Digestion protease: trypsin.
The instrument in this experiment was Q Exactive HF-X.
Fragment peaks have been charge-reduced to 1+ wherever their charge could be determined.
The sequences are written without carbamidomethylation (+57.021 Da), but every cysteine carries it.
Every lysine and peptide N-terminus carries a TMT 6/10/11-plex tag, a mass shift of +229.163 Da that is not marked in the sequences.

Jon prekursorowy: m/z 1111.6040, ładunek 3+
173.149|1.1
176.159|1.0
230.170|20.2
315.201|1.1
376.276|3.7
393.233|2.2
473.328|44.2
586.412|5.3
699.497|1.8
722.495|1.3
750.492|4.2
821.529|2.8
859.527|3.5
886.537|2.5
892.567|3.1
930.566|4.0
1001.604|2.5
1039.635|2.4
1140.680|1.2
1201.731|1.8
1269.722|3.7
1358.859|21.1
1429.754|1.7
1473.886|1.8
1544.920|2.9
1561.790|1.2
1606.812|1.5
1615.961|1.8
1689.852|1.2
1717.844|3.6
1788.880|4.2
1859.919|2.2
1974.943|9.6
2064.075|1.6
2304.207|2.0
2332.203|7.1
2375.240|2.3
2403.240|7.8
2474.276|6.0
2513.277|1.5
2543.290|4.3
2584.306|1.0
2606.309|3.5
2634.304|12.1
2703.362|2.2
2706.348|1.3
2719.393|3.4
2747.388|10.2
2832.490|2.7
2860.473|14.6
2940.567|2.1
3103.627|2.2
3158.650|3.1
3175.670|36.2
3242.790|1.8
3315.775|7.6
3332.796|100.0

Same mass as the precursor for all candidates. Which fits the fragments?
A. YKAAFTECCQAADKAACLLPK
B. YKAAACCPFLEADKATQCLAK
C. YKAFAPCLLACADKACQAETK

A - YKAAFTECCQAADKAACLLPK. The matched b and y ions number 31 for A, 6 for B and 6 for C.

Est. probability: 99%
Peak annotations: 230.170 = whole tag; 376.276 = y1; 393.233 = b1; 473.328 = y2; 586.412 = y3; 699.497 = y4; 722.495 = a2; 750.492 = b2; 821.529 = b3; 859.527 = y5; 892.567 = b4; 930.566 = y6; 1001.604 = y7; 1039.635 = b5; 1140.680 = b6; 1269.722 = b7; 1358.859 = y8; 1429.754 = b8; 1473.886 = y9; 1544.920 = y10; 1615.961 = y11; 1689.852 = a10; 1717.844 = b10; 1788.880 = b11; 1859.919 = b12; 1974.943 = b13; 2064.075 = y14; 2304.207 = a14; 2332.203 = b14; 2375.240 = a15; 2403.240 = b15; 2474.276 = b16; 2606.309 = a17; 2634.304 = b17; 2719.393 = a18; 2747.388 = b18; 2832.490 = a19; 2860.473 = b19; 2940.567 = y20; 3332.796 = prec